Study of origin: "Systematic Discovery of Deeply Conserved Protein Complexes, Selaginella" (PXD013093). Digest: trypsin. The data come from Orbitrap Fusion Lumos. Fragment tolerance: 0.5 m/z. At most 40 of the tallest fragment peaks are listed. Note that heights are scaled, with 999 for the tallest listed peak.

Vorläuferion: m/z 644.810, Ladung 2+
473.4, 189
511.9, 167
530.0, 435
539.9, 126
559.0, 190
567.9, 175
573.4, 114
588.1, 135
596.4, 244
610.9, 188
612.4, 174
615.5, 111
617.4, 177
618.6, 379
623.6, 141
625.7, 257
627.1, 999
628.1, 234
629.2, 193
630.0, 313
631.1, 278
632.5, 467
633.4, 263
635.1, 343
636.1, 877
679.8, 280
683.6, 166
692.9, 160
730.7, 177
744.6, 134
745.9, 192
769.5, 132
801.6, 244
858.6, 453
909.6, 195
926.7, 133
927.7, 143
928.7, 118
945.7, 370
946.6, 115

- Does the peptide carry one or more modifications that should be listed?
  The answer is no.

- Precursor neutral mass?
  The neutral mass is 1287.605 Da, from (m/z − 1.00728) × 2.

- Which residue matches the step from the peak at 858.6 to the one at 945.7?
  The distance between the peaks is 87.1, which fits the residue mass of serine (S), 87.0.

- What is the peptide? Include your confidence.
  ETLSGGGNNNPTK (almost certain)

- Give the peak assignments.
  530.0 = y11++, 573.4 = y5, 636.1 = precursor-H2O++, 744.6 = y7, 801.6 = y8, 858.6 = y9, 927.7 = y10-H2O or b10-NH3, 945.7 = y10, 946.6 = y10 iso1